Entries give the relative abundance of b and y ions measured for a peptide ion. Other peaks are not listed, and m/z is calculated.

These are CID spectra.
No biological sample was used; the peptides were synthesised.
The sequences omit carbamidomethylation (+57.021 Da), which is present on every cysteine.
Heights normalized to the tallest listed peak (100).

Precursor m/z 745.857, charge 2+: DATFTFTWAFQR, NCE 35
```
1. m/z:288.119, relInt:7, assignment:b3
2. m/z:303.178, relInt:16, assignment:y2
3. m/z:435.187, relInt:7, assignment:b4
4. m/z:450.246, relInt:93, assignment:y3
5. m/z:521.283, relInt:100, assignment:y4
6. m/z:536.235, relInt:20, assignment:b5
7. m/z:602.301, relInt:16, assignment:y9(2+)
8. m/z:652.825, relInt:38, assignment:y10(2+)
9. m/z:683.304, relInt:22, assignment:b6
10. m/z:688.343, relInt:4, assignment:y11(2+)
11. m/z:707.362, relInt:73, assignment:y5
12. m/z:784.351, relInt:24, assignment:b7
13. m/z:808.410, relInt:85, assignment:y6
14. m/z:955.478, relInt:65, assignment:y7
15. m/z:970.430, relInt:25, assignment:b8
16. m/z:1041.468, relInt:49, assignment:b9
17. m/z:1056.526, relInt:67, assignment:y8
18. m/z:1188.536, relInt:15, assignment:b10
19. m/z:1203.595, relInt:20, assignment:y9
20. m/z:1316.595, relInt:15, assignment:b11
```

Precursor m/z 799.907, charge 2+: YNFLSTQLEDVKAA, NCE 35
```
1. m/z:278.114, relInt:22, assignment:b2
2. m/z:289.187, relInt:34, assignment:y3
3. m/z:388.255, relInt:14, assignment:y4
4. m/z:425.182, relInt:36, assignment:b3
5. m/z:503.282, relInt:23, assignment:y5
6. m/z:538.266, relInt:18, assignment:b4
7. m/z:587.819, relInt:2, assignment:y11(2+)
8. m/z:625.298, relInt:11, assignment:b5
9. m/z:632.325, relInt:28, assignment:y6
10. m/z:661.354, relInt:6, assignment:y12(2+)
11. m/z:718.375, relInt:1, assignment:y13(2+)
12. m/z:719.864, relInt:12, assignment:b12(2+)
13. m/z:726.346, relInt:5, assignment:b6
14. m/z:745.409, relInt:27, assignment:y7
15. m/z:755.383, relInt:85, assignment:b13(2+)
16. m/z:854.404, relInt:12, assignment:b7
17. m/z:873.468, relInt:15, assignment:y8
18. m/z:967.488, relInt:17, assignment:b8
19. m/z:974.515, relInt:36, assignment:y9
20. m/z:1061.547, relInt:100, assignment:y10
21. m/z:1096.531, relInt:20, assignment:b9
22. m/z:1174.631, relInt:35, assignment:y11
23. m/z:1211.558, relInt:26, assignment:b10
24. m/z:1310.626, relInt:80, assignment:b11
25. m/z:1321.700, relInt:23, assignment:y12
26. m/z:1438.721, relInt:5, assignment:b12
```

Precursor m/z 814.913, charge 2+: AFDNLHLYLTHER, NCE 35
```
1. m/z:304.162, relInt:6, assignment:y2
2. m/z:334.140, relInt:3, assignment:b3
3. m/z:349.666, relInt:1, assignment:b6(2+)
4. m/z:406.208, relInt:3, assignment:b7(2+)
5. m/z:409.711, relInt:1, assignment:y6(2+)
6. m/z:441.220, relInt:32, assignment:y3
7. m/z:448.183, relInt:7, assignment:b4
8. m/z:466.253, relInt:1, assignment:y7(2+)
9. m/z:534.783, relInt:14, assignment:y8(2+)
10. m/z:542.268, relInt:53, assignment:y4
11. m/z:544.282, relInt:10, assignment:b9(2+)
12. m/z:561.267, relInt:18, assignment:b5
13. m/z:591.325, relInt:7, assignment:y9(2+)
14. m/z:594.806, relInt:8, assignment:b10(2+)
15. m/z:648.346, relInt:54, assignment:y10(2+)
16. m/z:655.352, relInt:49, assignment:y5
17. m/z:663.336, relInt:2, assignment:b11(2+)
18. m/z:698.326, relInt:53, assignment:b6
19. m/z:705.860, relInt:47, assignment:y11(2+)
20. m/z:727.857, relInt:4, assignment:b12(2+)
21. m/z:779.394, relInt:27, assignment:y12(2+)
22. m/z:818.416, relInt:9, assignment:y6
23. m/z:931.500, relInt:92, assignment:y7
24. m/z:974.473, relInt:31, assignment:b8
25. m/z:1068.558, relInt:100, assignment:y8
26. m/z:1087.557, relInt:34, assignment:b9
27. m/z:1181.643, relInt:7, assignment:y9
28. m/z:1188.605, relInt:11, assignment:b10
29. m/z:1295.686, relInt:2, assignment:y10
30. m/z:1325.664, relInt:2, assignment:b11
31. m/z:1410.712, relInt:2, assignment:y11
32. m/z:1454.706, relInt:11, assignment:b12
```

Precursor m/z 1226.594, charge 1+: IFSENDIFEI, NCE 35
```
1. m/z:408.213, relInt:3, assignment:y3
2. m/z:477.234, relInt:4, assignment:b4
3. m/z:521.297, relInt:3, assignment:y4
4. m/z:591.277, relInt:8, assignment:b5
5. m/z:636.324, relInt:5, assignment:y5
6. m/z:706.304, relInt:37, assignment:b6
7. m/z:750.367, relInt:5, assignment:y6
8. m/z:819.388, relInt:65, assignment:b7
9. m/z:879.409, relInt:14, assignment:y7
10. m/z:966.457, relInt:75, assignment:b8
11. m/z:1095.499, relInt:100, assignment:b9
12. m/z:1113.510, relInt:14, assignment:y9
```

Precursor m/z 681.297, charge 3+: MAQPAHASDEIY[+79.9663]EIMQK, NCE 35
```
1. m/z:203.085, relInt:3, assignment:b2
2. m/z:275.171, relInt:5, assignment:y2
3. m/z:331.143, relInt:14, assignment:b3
4. m/z:354.168, relInt:1, assignment:b7(2+)
5. m/z:406.212, relInt:12, assignment:y3
6. m/z:428.196, relInt:1, assignment:b4
7. m/z:446.188, relInt:3, assignment:y6(2+)
8. m/z:455.198, relInt:2, assignment:b9(2+)
9. m/z:502.730, relInt:12, assignment:y7(2+)
10. m/z:519.296, relInt:6, assignment:y4
11. m/z:519.719, relInt:13, assignment:b10(2+)
12. m/z:567.251, relInt:7, assignment:y8(2+)
13. m/z:576.261, relInt:10, assignment:b11(2+)
14. m/z:624.765, relInt:6, assignment:y9(2+)
15. m/z:636.292, relInt:9, assignment:b6
16. m/z:648.339, relInt:25, assignment:y5
17. m/z:668.281, relInt:4, assignment:y10(2+)
18. m/z:697.776, relInt:2, assignment:b12(2+)
19. m/z:703.799, relInt:2, assignment:y11(2+)
20. m/z:707.329, relInt:3, assignment:b7
21. m/z:762.297, relInt:11, assignment:b13(2+)
22. m/z:772.329, relInt:5, assignment:y12(2+)
23. m/z:794.361, relInt:2, assignment:b8
24. m/z:807.847, relInt:6, assignment:y13(2+)
25. m/z:818.839, relInt:10, assignment:b14(2+)
26. m/z:856.373, relInt:100, assignment:y14(2+)
27. m/z:884.360, relInt:4, assignment:b15(2+)
28. m/z:891.368, relInt:33, assignment:y6
29. m/z:909.388, relInt:3, assignment:b9
30. m/z:920.403, relInt:7, assignment:y15(2+)
31. m/z:948.389, relInt:6, assignment:b16(2+)
32. m/z:955.921, relInt:23, assignment:y16(2+)
33. m/z:1004.452, relInt:4, assignment:y7
34. m/z:1038.431, relInt:9, assignment:b10
35. m/z:1151.515, relInt:2, assignment:b11
36. m/z:1335.554, relInt:1, assignment:y10
37. m/z:1406.591, relInt:1, assignment:y11
```

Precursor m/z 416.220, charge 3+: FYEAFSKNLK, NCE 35
```
1. m/z:295.187, relInt:1, assignment:y5(2+)
2. m/z:311.139, relInt:10, assignment:b2
3. m/z:368.721, relInt:2, assignment:y6(2+)
4. m/z:374.240, relInt:1, assignment:y3
5. m/z:404.240, relInt:13, assignment:y7(2+)
6. m/z:468.761, relInt:100, assignment:y8(2+)
7. m/z:511.219, relInt:1, assignment:b4
8. m/z:550.293, relInt:82, assignment:y9(2+)
9. m/z:589.367, relInt:2, assignment:y5
```